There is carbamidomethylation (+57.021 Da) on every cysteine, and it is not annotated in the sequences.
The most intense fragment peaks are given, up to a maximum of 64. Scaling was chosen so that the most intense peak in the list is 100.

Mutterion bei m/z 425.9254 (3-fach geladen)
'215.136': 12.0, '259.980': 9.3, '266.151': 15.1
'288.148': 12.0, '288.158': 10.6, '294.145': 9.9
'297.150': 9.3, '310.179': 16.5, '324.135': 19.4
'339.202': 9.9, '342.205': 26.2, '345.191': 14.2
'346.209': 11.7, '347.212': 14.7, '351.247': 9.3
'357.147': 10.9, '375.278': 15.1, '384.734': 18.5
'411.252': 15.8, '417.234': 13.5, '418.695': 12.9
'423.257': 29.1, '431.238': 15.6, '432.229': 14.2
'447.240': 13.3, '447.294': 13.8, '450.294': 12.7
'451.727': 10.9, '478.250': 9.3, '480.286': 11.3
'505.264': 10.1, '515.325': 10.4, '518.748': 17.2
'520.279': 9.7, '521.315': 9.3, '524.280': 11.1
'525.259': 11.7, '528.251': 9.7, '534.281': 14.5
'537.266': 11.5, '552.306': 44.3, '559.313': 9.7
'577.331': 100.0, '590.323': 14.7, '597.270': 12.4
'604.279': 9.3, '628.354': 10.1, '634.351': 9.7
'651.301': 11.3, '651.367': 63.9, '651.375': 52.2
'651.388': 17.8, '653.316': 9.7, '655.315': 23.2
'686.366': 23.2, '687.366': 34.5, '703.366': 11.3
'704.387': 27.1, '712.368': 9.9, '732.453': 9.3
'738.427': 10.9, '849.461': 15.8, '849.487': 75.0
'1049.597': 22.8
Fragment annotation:
310.179: y2
423.257: y3
480.286: y4
577.331: y5
849.487: y8
1049.597: y10
288.158: internal SIS
Potential peptides:
- IISISGKPGLYK	very likely
Mass error: -4.3 ppm; Backbone bonds with an ion: 6 of 11; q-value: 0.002; Order not fixed by the main ion series: S3-I4, S5-K7, Y11-K12

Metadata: The sample derives from Chryseobacterium nematophagum. The sample: material: culture supernatant (secreted proteins); time: overnight culture; extract: TCA precipitation. Protease: trypsin. Spectra from timsTOF HT.